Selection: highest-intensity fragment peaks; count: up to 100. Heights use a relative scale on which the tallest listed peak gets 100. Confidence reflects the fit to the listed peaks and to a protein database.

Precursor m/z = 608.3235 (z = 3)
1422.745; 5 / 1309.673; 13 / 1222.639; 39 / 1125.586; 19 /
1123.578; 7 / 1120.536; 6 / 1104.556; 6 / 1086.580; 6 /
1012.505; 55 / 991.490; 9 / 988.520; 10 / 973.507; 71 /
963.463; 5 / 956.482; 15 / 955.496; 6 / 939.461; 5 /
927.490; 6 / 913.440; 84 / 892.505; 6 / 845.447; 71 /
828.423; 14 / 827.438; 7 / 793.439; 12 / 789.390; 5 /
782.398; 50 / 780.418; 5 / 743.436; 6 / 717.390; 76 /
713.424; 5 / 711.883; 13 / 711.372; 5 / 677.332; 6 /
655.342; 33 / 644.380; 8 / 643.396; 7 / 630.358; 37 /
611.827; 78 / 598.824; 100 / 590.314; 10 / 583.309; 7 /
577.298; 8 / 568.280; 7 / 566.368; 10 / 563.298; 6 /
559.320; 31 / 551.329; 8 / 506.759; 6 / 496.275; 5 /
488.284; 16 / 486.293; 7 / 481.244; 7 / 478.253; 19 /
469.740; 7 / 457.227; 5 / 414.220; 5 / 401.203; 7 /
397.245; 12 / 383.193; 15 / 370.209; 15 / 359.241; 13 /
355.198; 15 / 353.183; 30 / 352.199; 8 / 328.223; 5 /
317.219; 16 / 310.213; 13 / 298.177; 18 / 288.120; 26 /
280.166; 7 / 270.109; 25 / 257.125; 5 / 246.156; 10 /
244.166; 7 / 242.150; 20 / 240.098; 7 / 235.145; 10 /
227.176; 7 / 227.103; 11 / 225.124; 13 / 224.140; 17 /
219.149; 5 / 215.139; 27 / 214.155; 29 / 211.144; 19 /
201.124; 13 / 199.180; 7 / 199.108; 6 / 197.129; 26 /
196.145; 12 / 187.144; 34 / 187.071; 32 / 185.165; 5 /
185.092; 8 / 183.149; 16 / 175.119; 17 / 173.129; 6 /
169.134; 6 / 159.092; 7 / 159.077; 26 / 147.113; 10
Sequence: GETLLSPLVMC[Propionamide]GPHGLK
Estimated probability: 0.75
Alternative assignments: n/a
Observed mass: 1821.949 Da
Annotation: 147.113 -> y(1), 159.077 -> a(2), 187.071 -> b(2), 270.109 -> b(3)-18, 280.166 -> int. LSP-18, 288.120 -> b(3), 298.177 -> int. LSP, 310.213 -> int. PLV, 317.219 -> y(3), 328.223 -> int. TLL, 383.193 -> b(4)-18, 397.245 -> int. SPLV, 401.203 -> b(4), 457.227 -> y(8)(2+), 496.275 -> b(5)-18, 506.759 -> y(9)(2+), 551.329 -> y(5), 563.298 -> y(10)(2+), 583.309 -> b(6)-18, 611.827 -> y(11)(2+), 655.342 -> y(12)(2+), 711.883 -> y(13)(2+), 782.398 -> y(7), 793.439 -> b(8)-18, 892.505 -> b(9)-18, 913.440 -> y(8), 1012.505 -> y(9), 1125.586 -> y(10), 1222.639 -> y(11), 1309.673 -> y(12), 1422.745 -> y(13)

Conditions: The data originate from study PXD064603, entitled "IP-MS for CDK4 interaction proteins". Sample source (organism): Homo sapiens. The proteins underwent trypsin digestion. Spectra from Orbitrap Fusion Lumos, fragmentation method HCD.